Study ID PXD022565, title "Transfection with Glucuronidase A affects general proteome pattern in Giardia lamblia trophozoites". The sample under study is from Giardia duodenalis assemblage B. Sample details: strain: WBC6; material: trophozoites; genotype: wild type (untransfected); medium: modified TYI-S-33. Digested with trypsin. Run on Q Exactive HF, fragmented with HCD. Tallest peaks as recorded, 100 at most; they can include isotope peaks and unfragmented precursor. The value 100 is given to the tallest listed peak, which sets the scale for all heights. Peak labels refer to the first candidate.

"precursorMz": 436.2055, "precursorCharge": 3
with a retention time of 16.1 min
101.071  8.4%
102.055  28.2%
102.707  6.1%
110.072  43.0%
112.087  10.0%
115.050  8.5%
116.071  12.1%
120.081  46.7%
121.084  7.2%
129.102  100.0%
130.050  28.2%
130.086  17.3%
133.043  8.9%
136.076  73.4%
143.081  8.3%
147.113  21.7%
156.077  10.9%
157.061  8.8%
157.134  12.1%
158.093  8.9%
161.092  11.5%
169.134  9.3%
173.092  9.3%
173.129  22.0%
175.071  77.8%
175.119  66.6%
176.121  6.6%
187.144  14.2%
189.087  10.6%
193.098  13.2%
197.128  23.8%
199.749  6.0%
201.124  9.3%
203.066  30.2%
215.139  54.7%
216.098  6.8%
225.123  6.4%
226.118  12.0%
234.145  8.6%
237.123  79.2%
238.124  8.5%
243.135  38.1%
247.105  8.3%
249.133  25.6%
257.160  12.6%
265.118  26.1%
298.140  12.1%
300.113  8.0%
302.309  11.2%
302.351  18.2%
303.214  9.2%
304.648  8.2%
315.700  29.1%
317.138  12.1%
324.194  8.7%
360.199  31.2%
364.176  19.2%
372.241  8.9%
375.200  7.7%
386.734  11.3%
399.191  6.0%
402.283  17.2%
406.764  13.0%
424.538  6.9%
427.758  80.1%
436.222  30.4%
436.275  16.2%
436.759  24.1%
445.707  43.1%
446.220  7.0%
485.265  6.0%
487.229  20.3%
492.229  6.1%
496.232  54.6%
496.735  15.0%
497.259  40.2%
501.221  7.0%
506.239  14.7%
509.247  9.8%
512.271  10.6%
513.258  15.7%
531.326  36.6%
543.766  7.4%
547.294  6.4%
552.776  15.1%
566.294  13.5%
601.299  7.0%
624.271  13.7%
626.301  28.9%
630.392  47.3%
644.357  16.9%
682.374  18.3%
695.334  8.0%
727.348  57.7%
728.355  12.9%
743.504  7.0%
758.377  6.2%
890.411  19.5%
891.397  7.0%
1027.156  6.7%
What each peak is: 175.119 y1 +R, 360.199 y3 +GQ, 497.259 y4 +H, 249.133 y4(2+), 626.301 y5 +E, 727.348 y6 +T, 364.176 y6(2+), 890.411 y7 +Y, 445.707 y7(2+), 496.232 y8(2+) +T, 552.776 y9(2+) +L, 203.066 b2 +DS, 158.093 y1-17, 304.648 y5-18(2+), 487.229 y8-18(2+), 543.766 y9-18(2+), 298.140 b3-18, 399.191 b4-18, 175.071 a2, 101.071 immonium Q, 102.055 immonium E, 110.072 immonium H, 112.087 immonium R-17, 136.076 immonium Y, 176.121 y1+i, 496.735 y8(2+)+i, 728.355 y6+i
Sequences that fit:
1) DSLTYTEHGQR [confident]
Monoisotopic mass: 1305.5949 Da; Explained intensity: 38%; Backbone bonds with an ion: 8 of 10; Protein's organism: Giardia duodenalis; Neutral mass: 1305.595 Da; Order not shown by the fragments: D1-S2, G9-Q10